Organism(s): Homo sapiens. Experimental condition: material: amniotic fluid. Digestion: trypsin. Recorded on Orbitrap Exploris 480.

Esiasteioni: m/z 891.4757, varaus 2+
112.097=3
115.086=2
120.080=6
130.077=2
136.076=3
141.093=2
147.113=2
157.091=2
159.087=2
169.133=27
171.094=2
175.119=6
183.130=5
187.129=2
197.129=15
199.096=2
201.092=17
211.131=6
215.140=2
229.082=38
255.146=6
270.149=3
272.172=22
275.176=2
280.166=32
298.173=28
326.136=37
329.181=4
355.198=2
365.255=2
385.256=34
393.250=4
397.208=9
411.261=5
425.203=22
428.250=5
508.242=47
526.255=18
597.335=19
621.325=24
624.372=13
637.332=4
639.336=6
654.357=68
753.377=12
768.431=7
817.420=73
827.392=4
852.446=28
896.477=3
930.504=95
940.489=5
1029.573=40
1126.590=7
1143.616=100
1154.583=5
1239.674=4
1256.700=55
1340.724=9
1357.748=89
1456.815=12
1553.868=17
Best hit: [+26.0157]-SDPVTLNVLYGPDLPR
Reliability: high, 90%
Monoisotopic mass: 1780.9359 Da; Error: +0.5 ppm; Bonds covered: 13 of 15; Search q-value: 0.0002; Precursor neutral mass: 1780.937 Da; Residues whose order the peaks leave open: S1-D2, P12-D13
Peak labels:
136.076 → immonium Y
169.133 → internal-PV-CO
175.119 → y1
197.129 → internal-PV
215.140 → internal-TL
229.082 → b2
255.146 → y2-NH3
272.172 → y2
326.136 → b3
329.181 → internal-TLN
385.256 → y3
397.208 → a4
411.261 → internal-PVTL
425.203 → b4
428.250 → internal-VTLN
508.242 → b5-H2O
526.255 → b5
597.335 → y5
621.325 → b6-H2O
624.372 → internal-PVTLNV
637.332 → y6-NH3
639.336 → b6
654.357 → y6
753.377 → b7
768.431 → y14-H2O 2+
817.420 → y7
852.446 → b8
930.504 → y8
1029.573 → y9
1126.590 → y10-NH3
1143.616 → y10
1239.674 → y11-NH3
1256.700 → y11
1340.724 → y12-NH3
1357.748 → y12
1456.815 → y13
1553.868 → y14